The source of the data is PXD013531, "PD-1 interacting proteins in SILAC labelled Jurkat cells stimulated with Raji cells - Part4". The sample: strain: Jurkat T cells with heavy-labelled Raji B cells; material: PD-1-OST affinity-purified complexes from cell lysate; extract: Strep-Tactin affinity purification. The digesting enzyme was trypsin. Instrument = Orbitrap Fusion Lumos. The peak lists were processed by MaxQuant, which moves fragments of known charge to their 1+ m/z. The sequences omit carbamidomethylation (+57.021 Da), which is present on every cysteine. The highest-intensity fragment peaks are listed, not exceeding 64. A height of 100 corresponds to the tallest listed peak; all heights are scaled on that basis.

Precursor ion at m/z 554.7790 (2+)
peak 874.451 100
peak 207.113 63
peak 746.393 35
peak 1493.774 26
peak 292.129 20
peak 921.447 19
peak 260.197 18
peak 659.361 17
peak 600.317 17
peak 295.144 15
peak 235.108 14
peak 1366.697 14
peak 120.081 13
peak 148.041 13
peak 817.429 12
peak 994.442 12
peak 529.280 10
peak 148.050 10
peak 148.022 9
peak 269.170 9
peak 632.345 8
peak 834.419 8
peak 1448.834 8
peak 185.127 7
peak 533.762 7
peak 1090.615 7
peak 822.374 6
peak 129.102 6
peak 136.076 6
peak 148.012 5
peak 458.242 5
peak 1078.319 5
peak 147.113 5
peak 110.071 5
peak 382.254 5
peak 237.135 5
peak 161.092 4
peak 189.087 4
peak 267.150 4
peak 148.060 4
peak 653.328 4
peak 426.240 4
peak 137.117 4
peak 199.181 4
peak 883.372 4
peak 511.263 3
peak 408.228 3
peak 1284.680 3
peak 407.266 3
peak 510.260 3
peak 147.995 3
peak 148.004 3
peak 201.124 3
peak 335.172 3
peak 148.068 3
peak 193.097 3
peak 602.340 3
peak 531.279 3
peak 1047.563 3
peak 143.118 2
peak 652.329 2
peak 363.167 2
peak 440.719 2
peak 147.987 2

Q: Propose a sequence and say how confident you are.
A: SFGASGGYIGGK[+8.0142], probability 0.99

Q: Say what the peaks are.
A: 120.081 imm(F) | 136.076 imm(Y) | 137.117 y1-H2O | 207.113 a2 | 235.108 b2 | 269.170 y3 | 292.129 b3 | 335.172 a4 | 363.167 b4 | 382.254 y4 | 511.263 y11++ | 602.340 y6 | 659.361 y7 | 746.393 y8 | 817.429 y9 | 822.374 b9-H2O | 874.451 y10

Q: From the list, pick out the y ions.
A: y3, y4, y6, y7, y8, y9, y10 and y11.

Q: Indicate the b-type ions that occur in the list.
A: b2, b3 and b4.

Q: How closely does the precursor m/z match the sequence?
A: By calculation the m/z is 554.7793, which means an error of -0.5 ppm.